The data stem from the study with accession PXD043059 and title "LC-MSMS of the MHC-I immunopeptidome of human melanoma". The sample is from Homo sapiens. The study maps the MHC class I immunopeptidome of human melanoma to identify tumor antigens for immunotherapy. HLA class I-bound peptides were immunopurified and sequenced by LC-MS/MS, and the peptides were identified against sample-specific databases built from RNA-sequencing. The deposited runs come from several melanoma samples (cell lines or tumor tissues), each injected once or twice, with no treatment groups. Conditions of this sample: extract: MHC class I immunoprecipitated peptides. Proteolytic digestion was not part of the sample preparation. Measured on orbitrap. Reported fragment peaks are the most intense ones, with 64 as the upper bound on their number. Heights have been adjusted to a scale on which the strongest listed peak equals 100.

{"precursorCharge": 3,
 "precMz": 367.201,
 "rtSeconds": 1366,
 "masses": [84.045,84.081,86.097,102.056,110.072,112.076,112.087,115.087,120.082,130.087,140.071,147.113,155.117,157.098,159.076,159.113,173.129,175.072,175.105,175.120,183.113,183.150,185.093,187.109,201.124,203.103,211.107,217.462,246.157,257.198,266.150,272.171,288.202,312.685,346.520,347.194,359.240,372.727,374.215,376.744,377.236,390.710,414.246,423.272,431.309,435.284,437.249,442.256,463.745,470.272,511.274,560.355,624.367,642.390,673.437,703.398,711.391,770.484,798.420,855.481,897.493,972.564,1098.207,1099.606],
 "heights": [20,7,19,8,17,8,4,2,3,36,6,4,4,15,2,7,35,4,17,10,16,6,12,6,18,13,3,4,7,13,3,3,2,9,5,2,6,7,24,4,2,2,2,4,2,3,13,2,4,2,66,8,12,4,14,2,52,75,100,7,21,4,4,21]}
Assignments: 175.120 y(1)+, 246.157 y(2)+, 374.215 y(3)+, 511.274 y(4)+, 624.367 y(5)+, 312.685 y(5)++, 711.391 y(6)+, 798.420 y(7)+, 897.493 y(8)+, 203.103 b(2)+, 347.194 y(6)-H2O++, 390.710 y(7)-H2O++, 185.093 b(2)-H2O+, 175.105 a(2)+, 159.113 internal VS-CO, 173.129 internal TV-CO, 175.072 internal SS, 183.113 internal TV-H2O, 187.109 internal VS, 201.124 internal TV, 84.045 immonium Q-NH3, 86.097 immonium L/I, 110.072 immonium H, 112.087 immonium R-NH3
Best candidate: TTVSSLHQAR (secure, 99%)
Mods: none
Formula: C45H78N16O16
Intensity explained: 60%
Cleavages seen: 8 of 9
Protein: Actin-binding protein IPP (IPP, Q9Y573)
Location: 324-333
Species: Homo sapiens
Observed mass: 1098.581 Da